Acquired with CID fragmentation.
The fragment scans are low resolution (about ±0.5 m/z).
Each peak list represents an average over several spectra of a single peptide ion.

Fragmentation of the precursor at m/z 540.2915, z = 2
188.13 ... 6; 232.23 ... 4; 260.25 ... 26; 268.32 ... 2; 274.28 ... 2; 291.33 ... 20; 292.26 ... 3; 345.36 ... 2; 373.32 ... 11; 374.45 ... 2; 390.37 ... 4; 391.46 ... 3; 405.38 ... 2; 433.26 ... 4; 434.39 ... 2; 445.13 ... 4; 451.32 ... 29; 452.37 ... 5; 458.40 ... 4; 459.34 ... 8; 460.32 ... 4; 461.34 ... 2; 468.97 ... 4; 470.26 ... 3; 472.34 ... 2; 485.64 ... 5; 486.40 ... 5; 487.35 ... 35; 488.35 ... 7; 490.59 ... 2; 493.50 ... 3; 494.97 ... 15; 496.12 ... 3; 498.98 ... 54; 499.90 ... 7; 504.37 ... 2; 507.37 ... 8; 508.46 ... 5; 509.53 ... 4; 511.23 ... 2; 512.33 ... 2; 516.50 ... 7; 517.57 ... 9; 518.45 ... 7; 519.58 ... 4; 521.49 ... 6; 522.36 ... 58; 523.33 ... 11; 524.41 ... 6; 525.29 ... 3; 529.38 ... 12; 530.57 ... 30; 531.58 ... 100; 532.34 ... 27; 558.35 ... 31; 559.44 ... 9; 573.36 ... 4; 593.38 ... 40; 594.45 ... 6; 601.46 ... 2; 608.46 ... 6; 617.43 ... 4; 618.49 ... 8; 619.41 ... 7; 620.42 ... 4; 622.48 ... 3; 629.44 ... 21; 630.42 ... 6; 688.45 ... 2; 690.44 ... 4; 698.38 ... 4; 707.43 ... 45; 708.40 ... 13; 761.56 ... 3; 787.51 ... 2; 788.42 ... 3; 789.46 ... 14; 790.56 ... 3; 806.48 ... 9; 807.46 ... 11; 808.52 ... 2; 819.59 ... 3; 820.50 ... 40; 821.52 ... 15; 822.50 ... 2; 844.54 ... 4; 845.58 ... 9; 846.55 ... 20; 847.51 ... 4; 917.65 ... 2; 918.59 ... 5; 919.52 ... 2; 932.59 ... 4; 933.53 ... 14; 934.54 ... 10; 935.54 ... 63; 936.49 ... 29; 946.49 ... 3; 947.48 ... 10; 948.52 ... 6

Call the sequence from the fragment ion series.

Given a precursor m/z of 540.2915 and a charge of 2+, the neutral mass equals 1078.568 Da.

y series, read from the C-terminus, beginning at water plus a proton (19.018):
y1 291.33: +272.31 = K(+144.10)
y ion 451.32: +159.99 = tentatively C + G, order unknown
y ion 522.36: +71.04 = A
y ion 593.38: +71.02 = A
y ion 707.43: +114.05 = N
y ion 820.50: +113.07 = L/I
End of the y ladder to MH+: 259.08 = D with the terminal +144.10

b series from the N-terminal end, starting value H+ (1.007):
b1 260.25: +259.24 = D with the terminal +144.10
b2 373.32: +113.07 = L/I
b3 487.35: +114.03 = N
b4 558.35: +71.00 = A
b5 629.44: +71.09 = A
b ion 789.46: +160.02 = tentatively C + G, order unknown
(MH+ - H2O) less the final b ion: 272.11 = K(+144.10)

Together the steps give (+144.10)-DLNAA<gap 160.02>K(+144.10), with each open stretch written as its mass. Mass does not tell L from I, so L stands for either.

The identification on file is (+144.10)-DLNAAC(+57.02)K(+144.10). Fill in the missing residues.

160.02: C(+57.02), 160.031 by calculation
Peptide mass: 1078.568 Da (calculated).

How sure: 99%
Fragment matches:
* 291.33 = y1 +K(+144.10)
* 451.32 = y2 +C(+57.02)
* 522.36 = y3 +A
* 593.38 = y4 +A
* 707.43 = y5 +N
* 820.50 = y6 +L
* 260.25 = b1 +(+144.10)-D
* 373.32 = b2 +L
* 487.35 = b3 +N
* 558.35 = b4 +A
* 629.44 = b5 +A
* 789.46 = b6 +C(+57.02)
* 274.28 = y1-17
* 504.37 = y3-18
* 690.44 = y5-17
* 470.26 = b3-17
* 232.23 = a1
* 345.36 = a2
* 459.34 = a3
* 531.58 = precursor-18(2+)
* 374.45 = b2 isotope
* 452.37 = y2 isotope
* 488.35 = b3 isotope
* 523.33 = y3 isotope
* 559.44 = b4 isotope
* 594.45 = y4 isotope
* 630.42 = b5 isotope
* 708.40 = y5 isotope
* 790.56 = b6 isotope
* 821.52 = y6 isotope